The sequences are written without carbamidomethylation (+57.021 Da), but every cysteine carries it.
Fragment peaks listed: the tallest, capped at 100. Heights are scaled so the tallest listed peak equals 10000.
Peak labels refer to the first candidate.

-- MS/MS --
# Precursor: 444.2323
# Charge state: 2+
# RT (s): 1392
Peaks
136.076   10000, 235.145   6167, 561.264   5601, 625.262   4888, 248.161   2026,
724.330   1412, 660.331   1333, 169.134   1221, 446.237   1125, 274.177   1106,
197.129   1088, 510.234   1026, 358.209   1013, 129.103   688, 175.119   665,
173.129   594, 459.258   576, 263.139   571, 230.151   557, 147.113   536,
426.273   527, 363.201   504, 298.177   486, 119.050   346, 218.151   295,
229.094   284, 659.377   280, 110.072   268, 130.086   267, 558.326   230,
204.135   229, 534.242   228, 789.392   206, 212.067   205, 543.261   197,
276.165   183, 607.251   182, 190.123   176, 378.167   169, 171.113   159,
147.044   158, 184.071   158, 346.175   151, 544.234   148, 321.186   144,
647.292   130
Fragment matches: 147.113 = y(1)+ | 204.135 = y(2)+ | 358.209 = y(4)+ | 459.258 = y(5)+ | 558.326 = y(6)+ | 659.377 = y(7)+ | 229.094 = b(2)+ | 129.103 = y(1)-H2O+ | 130.086 = y(1)-NH3+ | 321.186 = y(7)-H2O++ | 212.067 = b(2)-NH3+ | 724.330 = b(8)-NH3+
Rank 1: NNTVTPGGK (high)
Mass error: -0.9 ppm; Intensity explained: 12%; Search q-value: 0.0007; Order taken from the database: P6-G7

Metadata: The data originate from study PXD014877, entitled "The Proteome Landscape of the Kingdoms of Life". A survey of the proteomes of about 100 taxonomically diverse organisms from all kingdoms of life (bacteria, archaea, protists, fungi, plants, animals), measured with one standardized workflow using a microstructured chromatography column. Eukaryotic digests were split into 8 high-pH reversed-phase fractions, while prokaryotes were measured as single runs. The data are used to compare proteome composition across species and to train peptide property prediction. Conditions of this sample: organism: Gallus gallus; fraction: high-pH fraction 7. The proteins were cleaved with trypsin. Acquisition: HCD on Q Exactive.